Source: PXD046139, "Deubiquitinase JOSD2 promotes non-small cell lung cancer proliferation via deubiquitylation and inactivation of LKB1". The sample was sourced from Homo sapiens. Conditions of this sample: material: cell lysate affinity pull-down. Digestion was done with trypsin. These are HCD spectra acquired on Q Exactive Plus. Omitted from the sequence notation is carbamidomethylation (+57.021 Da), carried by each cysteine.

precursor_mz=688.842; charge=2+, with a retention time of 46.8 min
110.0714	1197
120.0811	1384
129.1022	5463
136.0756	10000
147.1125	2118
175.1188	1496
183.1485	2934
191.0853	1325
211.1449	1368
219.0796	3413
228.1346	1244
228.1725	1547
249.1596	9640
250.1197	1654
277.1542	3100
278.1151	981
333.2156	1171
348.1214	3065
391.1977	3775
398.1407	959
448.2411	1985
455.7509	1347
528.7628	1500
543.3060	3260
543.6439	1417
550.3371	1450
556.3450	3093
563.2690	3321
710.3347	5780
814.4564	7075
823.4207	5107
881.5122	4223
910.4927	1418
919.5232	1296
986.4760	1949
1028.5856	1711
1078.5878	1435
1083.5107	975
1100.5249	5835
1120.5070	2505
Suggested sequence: YINYIFN[Deamidated]DSVK (almost certain, 99%)
Modifications: deamidation on N7
Chemical formula: C65H93N13O20
Bond coverage: 8 of 10
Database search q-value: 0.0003
Species: Homo sapiens
Residues whose order the peaks leave open: Y1-I2, S9-V10
Fragment assignments:
110.0714	1197 = unassigned
120.0811	1384 = immonium F
129.1022	5463 = y1-H2O
136.0756	10000 = immonium Y
147.1125	2118 = y1
175.1188	1496 = unassigned
183.1485	2934 = unassigned
191.0853	1325 = unassigned
211.1449	1368 = unassigned
219.0796	3413 = unassigned
228.1346	1244 = IN internal
228.1725	1547 = y2-H2O
249.1596	9640 = a2
250.1197	1654 = NY-CO internal
277.1542	3100 = b2
278.1151	981 = NY internal
333.2156	1171 = y3
348.1214	3065 = unassigned
391.1977	3775 = b3
398.1407	959 = unassigned
448.2411	1985 = y4
455.7509	1347 = unassigned
528.7628	1500 = unassigned
543.3060	3260 = unassigned
543.6439	1417 = unassigned
550.3371	1450 = unassigned
556.3450	3093 = unassigned
563.2690	3321 = y5
710.3347	5780 = y6
814.4564	7075 = unassigned
823.4207	5107 = y7
881.5122	4223 = unassigned
910.4927	1418 = unassigned
919.5232	1296 = unassigned
986.4760	1949 = y8
1028.5856	1711 = unassigned
1078.5878	1435 = unassigned
1083.5107	975 = y9-NH3
1100.5249	5835 = y9
1120.5070	2505 = unassigned